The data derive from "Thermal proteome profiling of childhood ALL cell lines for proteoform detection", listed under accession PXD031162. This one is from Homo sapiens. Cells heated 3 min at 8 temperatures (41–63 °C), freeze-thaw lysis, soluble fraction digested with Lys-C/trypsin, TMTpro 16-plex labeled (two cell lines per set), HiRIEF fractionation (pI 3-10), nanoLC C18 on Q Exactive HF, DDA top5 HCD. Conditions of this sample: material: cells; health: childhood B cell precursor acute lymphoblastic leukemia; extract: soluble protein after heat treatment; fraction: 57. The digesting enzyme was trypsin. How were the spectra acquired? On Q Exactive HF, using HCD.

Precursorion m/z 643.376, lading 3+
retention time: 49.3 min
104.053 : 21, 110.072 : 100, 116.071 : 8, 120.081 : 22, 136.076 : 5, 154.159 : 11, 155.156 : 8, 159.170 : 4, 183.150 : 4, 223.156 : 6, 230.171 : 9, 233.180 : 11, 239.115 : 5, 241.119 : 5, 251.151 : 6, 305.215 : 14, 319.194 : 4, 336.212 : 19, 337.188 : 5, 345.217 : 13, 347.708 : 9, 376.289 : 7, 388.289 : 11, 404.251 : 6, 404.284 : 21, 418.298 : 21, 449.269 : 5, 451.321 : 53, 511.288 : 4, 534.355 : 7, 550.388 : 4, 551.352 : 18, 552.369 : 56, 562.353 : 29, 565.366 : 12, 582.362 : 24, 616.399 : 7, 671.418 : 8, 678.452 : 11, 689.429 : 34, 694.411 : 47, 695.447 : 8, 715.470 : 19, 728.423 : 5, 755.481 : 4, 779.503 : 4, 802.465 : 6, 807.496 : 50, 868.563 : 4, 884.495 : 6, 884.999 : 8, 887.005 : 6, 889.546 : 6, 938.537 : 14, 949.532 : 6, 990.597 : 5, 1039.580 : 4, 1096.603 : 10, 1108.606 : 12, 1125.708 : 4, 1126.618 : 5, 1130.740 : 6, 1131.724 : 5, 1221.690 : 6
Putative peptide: (+304.21)-VFE(+14.02)LMTSLHTK(+304.21)
Assignment confidence: strong, 90%
Calculated mass: 1927.1098 Da
Protein: Proteasome activator complex subunit 1 (PSME1, Q06323)
Neutral mass: 1927.106 Da
Order not shown by the fragments: none
Ion assignments: immonium H 110.072, y(2) 552.369, y(1) 451.321, b(4) 807.496, b(3) 694.411, y(3) 689.429, immonium F 120.081, b(1) 404.284, immonium M 104.053, y(3)-H2O++ 336.212, b(2) 551.352, tag ion 305.215, b(5) 938.537, y(3)++ 345.217, b(7)-H2O 1108.606, y(3)-H2O 671.418, y(2)-H2O 534.355, a(1) 376.289, y(5) 889.546, internal LH 251.151, b(8)-H2O 1221.690, internal LH-CO 223.156, b(7) 1126.618, y(6) 990.597, internal HT 239.115, a(4) 779.503, b(6) 1039.580